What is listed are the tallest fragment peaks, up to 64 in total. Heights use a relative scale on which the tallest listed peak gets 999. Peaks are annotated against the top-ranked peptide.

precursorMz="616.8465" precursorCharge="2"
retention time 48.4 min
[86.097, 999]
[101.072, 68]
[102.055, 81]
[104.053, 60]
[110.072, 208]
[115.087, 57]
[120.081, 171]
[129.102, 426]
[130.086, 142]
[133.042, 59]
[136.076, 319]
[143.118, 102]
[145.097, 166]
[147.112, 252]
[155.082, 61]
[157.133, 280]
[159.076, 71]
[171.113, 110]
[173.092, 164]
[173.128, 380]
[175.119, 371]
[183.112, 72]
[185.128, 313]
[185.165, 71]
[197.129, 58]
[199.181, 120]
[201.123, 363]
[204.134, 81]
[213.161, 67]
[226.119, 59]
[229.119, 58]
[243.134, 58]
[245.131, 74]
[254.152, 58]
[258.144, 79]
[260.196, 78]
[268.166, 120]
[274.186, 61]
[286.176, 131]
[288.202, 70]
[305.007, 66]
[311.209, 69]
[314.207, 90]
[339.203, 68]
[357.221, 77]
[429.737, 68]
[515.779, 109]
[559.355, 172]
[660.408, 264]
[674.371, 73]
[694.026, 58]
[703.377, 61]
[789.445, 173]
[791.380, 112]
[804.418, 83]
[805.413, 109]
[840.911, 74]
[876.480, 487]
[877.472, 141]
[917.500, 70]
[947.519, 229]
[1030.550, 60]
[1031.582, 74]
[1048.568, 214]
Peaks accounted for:
m/z 175.12: y1 +R
m/z 288.20: y2 +I
m/z 559.36: y5 +GTL
m/z 660.41: y6 +T
m/z 789.45: y7 +E
m/z 876.48: y8 +S
m/z 947.52: y9 +A
m/z 1048.57: y10 +T
m/z 185.13: b2 +LA
m/z 286.18: b3 +T
m/z 429.74: y8-H2O++
m/z 1030.55: y10-H2O
m/z 515.78: y10-H2O++
m/z 268.17: b3-H2O
m/z 339.20: b4-H2O
m/z 157.13: a2
m/z 145.10: int(AT-CO)
m/z 155.08: int(AT-H2O)
m/z 159.08: int(AS)
m/z 173.09: int(AT)
m/z 86.10: Imm-L/I
m/z 102.06: Imm-E
Best match: LATASETGTLIR (confidence 99%)
Chemical formula: C52H93N15O19
Calculated mass: 1231.6772 Da
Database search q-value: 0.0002
Order taken from the database: L1-A2, G8-L10

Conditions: Protein digestion was performed with trypsin. Fragmentation: HCD; instrument: Q Exactive HF-X.